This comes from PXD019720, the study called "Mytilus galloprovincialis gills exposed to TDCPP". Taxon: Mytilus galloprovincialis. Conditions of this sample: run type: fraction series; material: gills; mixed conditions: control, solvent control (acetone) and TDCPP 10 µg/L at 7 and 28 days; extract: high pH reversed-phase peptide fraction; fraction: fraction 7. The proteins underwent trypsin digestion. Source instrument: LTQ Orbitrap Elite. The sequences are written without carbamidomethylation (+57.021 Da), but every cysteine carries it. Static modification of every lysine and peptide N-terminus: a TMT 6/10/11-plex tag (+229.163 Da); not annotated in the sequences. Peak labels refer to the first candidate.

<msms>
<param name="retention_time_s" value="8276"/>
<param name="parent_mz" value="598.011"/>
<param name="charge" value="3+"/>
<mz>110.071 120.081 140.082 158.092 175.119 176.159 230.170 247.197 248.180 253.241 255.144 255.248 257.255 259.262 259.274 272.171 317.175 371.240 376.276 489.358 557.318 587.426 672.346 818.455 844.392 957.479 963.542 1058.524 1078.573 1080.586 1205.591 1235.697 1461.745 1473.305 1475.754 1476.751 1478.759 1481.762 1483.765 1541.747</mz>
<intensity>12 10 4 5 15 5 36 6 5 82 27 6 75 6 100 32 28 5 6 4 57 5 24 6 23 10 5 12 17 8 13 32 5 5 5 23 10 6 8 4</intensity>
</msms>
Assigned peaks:
175.12	y1+
272.17	y2+
371.24	y3+
557.32	y4+
672.35	y5+
844.39	y7+
957.48	y8+
1058.52	y9+
1205.59	y10+
587.43	b1+
1235.70	b7+
158.09	y1-NH3+
255.14	y2-NH3+
120.08	imm. F
230.17	whole tag
Hits:
  KFTIGDDWVPR	very high, 99%
PTMs: only the fixed ones
Elemental formula: C78[13C]8H132N18[15N]2O21
Matched intensity: 41%
Backbone bonds with an ion: 9 of 10
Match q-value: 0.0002
Protein match: Ubiquitin carboxyl-terminal hydrolase (MGAL_10B002486, A0A8B6DLY5)
Species: Mytilus galloprovincialis